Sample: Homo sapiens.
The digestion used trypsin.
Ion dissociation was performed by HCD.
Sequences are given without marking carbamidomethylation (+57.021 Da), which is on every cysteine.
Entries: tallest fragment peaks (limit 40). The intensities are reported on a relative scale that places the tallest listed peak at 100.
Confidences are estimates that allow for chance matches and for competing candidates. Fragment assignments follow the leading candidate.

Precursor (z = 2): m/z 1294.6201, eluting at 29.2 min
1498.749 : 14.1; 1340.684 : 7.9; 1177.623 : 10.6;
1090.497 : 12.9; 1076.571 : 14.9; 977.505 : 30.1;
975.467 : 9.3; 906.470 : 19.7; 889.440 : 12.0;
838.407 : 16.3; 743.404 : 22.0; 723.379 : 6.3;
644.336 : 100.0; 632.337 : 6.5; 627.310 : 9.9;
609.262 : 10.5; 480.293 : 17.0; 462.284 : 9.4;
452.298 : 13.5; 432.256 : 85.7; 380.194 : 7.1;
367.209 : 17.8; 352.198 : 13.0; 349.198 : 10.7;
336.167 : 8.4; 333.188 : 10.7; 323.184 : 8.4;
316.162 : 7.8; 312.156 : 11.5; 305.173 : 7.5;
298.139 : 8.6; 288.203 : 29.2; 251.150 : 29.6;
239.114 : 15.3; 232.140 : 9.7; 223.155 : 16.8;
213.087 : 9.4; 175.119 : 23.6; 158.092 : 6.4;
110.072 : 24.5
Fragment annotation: 175.119 is y1, 232.140 is y2, 333.188 is y3, 432.256 is y4, 644.336 is y6, 743.404 is y7, 906.470 is y8, 977.505 is y9, 1076.571 is y10, 1177.623 is y11, 1340.684 is y12, 1498.749 is y14, 367.209 is b3, 480.293 is b4, 723.379 is b6, 838.407 is b7, 975.467 is b8, 1090.497 is b9, 158.092 is y1-NH3, 316.162 is y3-NH3, 627.310 is y6-NH3, 889.440 is y8-NH3, 349.198 is b3-H2O, 462.284 is b4-H2O, 452.298 is a4, 213.087 is internal PD, 223.155 is internal HI-CO, 239.114 is internal TH, 251.150 is internal HI, 312.156 is internal VPD, 352.198 is internal THI, 110.072 is imm(H)
Proposed peptide: KTHIQDN[Deamidated]HDGTYTVAYVPDVTGR (0.98)
Cleavages seen: 17 of 22; Protein match: Filamin-A (FLNA, P21333); Organism: Homo sapiens; Residues the ladder does not order: K1-H3, Q5-D6, G10-T11, P18-D19